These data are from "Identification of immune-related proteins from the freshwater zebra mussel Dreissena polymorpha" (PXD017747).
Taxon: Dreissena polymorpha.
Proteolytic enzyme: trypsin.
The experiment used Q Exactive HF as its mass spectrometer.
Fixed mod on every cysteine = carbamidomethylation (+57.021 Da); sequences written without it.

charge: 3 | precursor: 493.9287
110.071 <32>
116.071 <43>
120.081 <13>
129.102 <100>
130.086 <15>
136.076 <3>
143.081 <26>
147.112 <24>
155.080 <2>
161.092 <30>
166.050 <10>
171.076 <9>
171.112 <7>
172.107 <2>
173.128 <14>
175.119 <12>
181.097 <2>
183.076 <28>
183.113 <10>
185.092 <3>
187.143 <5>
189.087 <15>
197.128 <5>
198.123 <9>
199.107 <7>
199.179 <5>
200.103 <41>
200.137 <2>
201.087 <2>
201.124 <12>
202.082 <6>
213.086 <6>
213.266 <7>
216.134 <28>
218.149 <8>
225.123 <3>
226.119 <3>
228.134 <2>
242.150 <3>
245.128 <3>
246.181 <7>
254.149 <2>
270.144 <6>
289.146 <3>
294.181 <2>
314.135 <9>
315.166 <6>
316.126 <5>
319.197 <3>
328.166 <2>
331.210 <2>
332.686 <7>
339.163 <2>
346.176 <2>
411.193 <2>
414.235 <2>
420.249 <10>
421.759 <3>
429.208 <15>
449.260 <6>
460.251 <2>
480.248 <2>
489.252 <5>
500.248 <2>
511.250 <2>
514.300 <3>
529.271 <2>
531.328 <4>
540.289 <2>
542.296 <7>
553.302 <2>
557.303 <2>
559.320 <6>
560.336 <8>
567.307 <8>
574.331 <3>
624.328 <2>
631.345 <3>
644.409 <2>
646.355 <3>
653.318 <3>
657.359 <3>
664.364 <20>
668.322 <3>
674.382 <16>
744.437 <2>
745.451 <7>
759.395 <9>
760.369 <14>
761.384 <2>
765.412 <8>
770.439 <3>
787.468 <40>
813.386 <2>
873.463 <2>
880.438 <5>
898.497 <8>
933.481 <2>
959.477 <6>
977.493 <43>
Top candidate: STVSKPDTPFTTAK
Confidence: 0.99
Mods: none; Formula: C65H106N16O23; Calculated monoisotopic mass: 1478.7617 Da; Error: +1.8 ppm; Matched intensity: 40%; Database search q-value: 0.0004; Precursor neutral mass: 1478.764 Da; Order not shown by the fragments: S1-T2, V3-S4
Fragment annotation: 120.081 [Imm-F]; 129.102 [y_1-H2O]; 130.086 [y_1-NH3]; 147.112 [y_1]; 161.092 [a_2]; 171.076 [b_2-H2O]; 189.087 [b_2]; 200.137 [y_2-H2O]; 201.124 [y_2-NH3]; 218.149 [y_2]; 270.144 [b_3-H2O]; 314.135 [PDT internal]; 319.197 [y_3]; 328.166 [TPF-H2O internal]; 332.686 [y_6++]; 346.176 [TPF internal]; 420.249 [y_4]; 480.248 [y_9-H2O++]; 489.252 [y_9++]; 553.302 [y_10++]; 567.307 [y_5]; 664.364 [y_6]; 765.412 [y_7]; 880.438 [y_8]; 959.477 [y_9-H2O]; 977.493 [y_9]